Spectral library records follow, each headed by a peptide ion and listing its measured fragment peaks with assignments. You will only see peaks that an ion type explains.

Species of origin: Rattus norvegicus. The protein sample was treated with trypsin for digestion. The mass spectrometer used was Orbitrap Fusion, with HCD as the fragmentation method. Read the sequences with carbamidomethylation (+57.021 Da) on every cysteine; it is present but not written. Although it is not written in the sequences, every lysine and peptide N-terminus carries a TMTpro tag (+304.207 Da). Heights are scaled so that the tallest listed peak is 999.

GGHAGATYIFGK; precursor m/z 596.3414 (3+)
120.081	56	imm(F)
136.076	63	imm(Y)
212.103	23	internal-GAT-H2O
230.113	13	internal-GAT
237.123	45	internal-TY-CO
265.118	24	internal-TY
278.661	519	b3++
305.214	70	whole tag
314.180	303	b4++
333.685	12	b5-H2O++
342.691	738	b5++
362.235	21	b1
378.209	396	b6++
391.262	13	a2
419.257	147	b2
419.728	999	b7-H2O++
428.733	212	b7++
451.319	147	y1
501.259	59	b8-H2O++
508.341	341	y2
510.264	43	b8++
528.321	51	a3
556.315	173	b3
627.352	50	b4
655.409	357	y3
684.374	32	b5
727.417	14	a6
755.411	29	b6
768.493	90	y4
838.447	31	b7-H2O
856.458	16	b7
931.556	23	y5
1032.604	12	y6
Confidence: 99%

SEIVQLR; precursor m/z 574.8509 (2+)
157.108	54	y1-H2O
158.092	312	y1-NH3
175.119	999	y1
271.176	230	y2-NH3
288.203	175	y2
305.214	131	whole tag
341.218	119	internal-IVQ
392.246	125	b1
399.235	101	y3-NH3
416.261	97	y3
493.294	73	a2
498.303	72	y4-NH3
515.330	142	y4
521.289	551	b2
606.378	165	a3
628.414	417	y5
634.373	905	b3
733.441	500	b4
757.456	97	y6
861.499	300	b5
Confidence: 99%

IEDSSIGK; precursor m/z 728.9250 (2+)
305.214	721	whole tag
390.303	357	a1
418.298	608	b1
451.319	999	y1
508.341	821	y2
547.341	235	b2
621.425	209	y3
662.368	619	b3
708.457	162	y4
719.921	145	parent-H2O++
749.399	176	b4
795.489	415	y5
808.436	102	a5
818.421	154	b5-H2O
836.432	430	b5
910.516	149	y6
921.521	110	a6
931.505	112	b6-H2O
949.516	242	b6
1039.558	246	y7
Confidence: 99%